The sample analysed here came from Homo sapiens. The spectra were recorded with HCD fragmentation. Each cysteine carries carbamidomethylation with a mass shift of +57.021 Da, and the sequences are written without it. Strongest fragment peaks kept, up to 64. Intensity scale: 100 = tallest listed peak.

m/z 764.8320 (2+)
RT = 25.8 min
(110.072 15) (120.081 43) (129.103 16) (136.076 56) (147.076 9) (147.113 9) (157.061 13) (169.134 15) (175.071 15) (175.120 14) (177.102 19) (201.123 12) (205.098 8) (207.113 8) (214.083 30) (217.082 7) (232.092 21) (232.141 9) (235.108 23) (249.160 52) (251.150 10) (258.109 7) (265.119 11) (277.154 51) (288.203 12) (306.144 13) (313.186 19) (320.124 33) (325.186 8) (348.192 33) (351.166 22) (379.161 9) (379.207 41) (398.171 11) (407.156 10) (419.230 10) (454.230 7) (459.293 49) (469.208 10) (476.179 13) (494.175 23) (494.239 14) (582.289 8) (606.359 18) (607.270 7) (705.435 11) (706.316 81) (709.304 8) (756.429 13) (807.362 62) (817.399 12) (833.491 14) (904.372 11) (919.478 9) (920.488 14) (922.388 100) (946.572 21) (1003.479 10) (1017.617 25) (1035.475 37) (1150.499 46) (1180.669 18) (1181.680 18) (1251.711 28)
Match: SSGFDIDTPDDFGR
How sure: very strong
Other possibilities: none
Chemical formula: C65H93N17O26; Error: +1.1 ppm; Share of listed intensity explained: 49%; From protein: Serine/threonine-protein phosphatase 6 regulatory ankyrin repeat subunit A (ANKRD28, O15084); Organism: Homo sapiens; Precursor neutral mass: 1527.649 Da; Order not fixed by the main ion series: P9-D10
Ions assigned:
922.388 → y8
706.316 → y6
807.362 → y7
1150.499 → y10
120.081 → F immonium
379.207 → y3
1035.475 → y9
320.124 → GFD internal
214.083 → b3-H2O
351.166 → a4
232.092 → b3
177.102 → GF-CO internal
175.071 → b2
494.239 → y4
175.120 → y1
157.061 → b2-H2O
476.179 → b5-H2O
904.372 → y8-H2O
407.156 → SGFD internal
147.076 → a2
232.141 → y2
379.161 → b4
205.098 → GF internal
607.270 → b6
217.082 → DT internal